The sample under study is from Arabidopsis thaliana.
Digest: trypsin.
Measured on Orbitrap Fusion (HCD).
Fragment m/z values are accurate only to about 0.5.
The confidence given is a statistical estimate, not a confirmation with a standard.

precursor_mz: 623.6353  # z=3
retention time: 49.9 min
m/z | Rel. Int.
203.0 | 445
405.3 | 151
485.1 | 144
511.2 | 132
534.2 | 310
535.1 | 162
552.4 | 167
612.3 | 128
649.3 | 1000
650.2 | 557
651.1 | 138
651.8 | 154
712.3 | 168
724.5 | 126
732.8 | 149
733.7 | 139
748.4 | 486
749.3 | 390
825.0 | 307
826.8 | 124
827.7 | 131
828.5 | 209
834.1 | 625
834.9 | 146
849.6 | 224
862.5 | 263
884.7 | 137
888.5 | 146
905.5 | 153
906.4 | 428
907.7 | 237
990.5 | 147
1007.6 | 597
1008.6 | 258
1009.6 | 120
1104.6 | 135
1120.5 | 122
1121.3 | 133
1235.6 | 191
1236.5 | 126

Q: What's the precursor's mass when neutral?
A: 1867.884 Da, where the mass equals 3 times (m/z − 1.00728).

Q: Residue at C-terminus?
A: Arginine, R.

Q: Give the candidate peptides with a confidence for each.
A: TTSDTKDITGTVDEVMR (confidence 0.99)

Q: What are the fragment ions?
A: {"y3": 405.3, "y4": 534.2, "y5": 649.3, "y6": 748.4, "y7": 849.6, "y8": 906.4, "y9": 1007.6, "y10": 1120.5, "y11": 1235.6, "y15^2": 834.1, "y16^2": 884.7, "b2": 203.0, "b8": 862.5, "b10^2": 511.2, "y9-NH3": 990.5, "y15-H2O^2": 825.0, "b14^2 or y13^2": 732.8, "y5 M+1": 650.2, "y9 M+1": 1008.6, "y11 M+1": 1236.5}

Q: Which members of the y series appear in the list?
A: y3, y4, y5, y6, y7, y8, y9, y10, y11, y15 and y16.

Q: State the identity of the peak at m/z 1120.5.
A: For m/z 1120.5, the assignment is y10: the last 10 residues (ITGTVDEVMR), charge 1+.